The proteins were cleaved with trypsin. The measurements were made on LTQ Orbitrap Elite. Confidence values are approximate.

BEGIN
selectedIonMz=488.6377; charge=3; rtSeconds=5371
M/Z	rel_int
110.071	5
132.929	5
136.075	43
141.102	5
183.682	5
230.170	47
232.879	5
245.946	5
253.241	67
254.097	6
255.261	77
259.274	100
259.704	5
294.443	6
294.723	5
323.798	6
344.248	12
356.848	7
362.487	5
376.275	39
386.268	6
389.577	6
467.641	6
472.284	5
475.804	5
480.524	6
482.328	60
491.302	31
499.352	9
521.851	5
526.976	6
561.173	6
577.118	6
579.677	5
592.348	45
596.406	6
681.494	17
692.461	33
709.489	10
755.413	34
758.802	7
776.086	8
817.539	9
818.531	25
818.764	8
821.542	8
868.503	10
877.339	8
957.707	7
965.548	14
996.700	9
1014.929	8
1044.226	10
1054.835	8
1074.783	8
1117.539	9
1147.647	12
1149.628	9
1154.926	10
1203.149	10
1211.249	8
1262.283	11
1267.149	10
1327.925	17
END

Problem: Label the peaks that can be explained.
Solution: 136.075 (imm Y), 230.170 (intact tag), 376.275 (y1), 386.268 (b1), 482.328 (b2-NH3), 491.302 (y2), 499.352 (b2), 592.348 (y3), 596.406 (b3), 681.494 (a4), 692.461 (b4-NH3), 709.489 (b4), 755.413 (y4), 868.503 (y5), 965.548 (y6)

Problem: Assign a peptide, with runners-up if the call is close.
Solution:
1) [+229.1629]-RLPIYTDK[+229.1629] | 0.99

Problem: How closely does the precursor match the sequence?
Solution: theoretical_mz=488.6377; error=-0.1 ppm.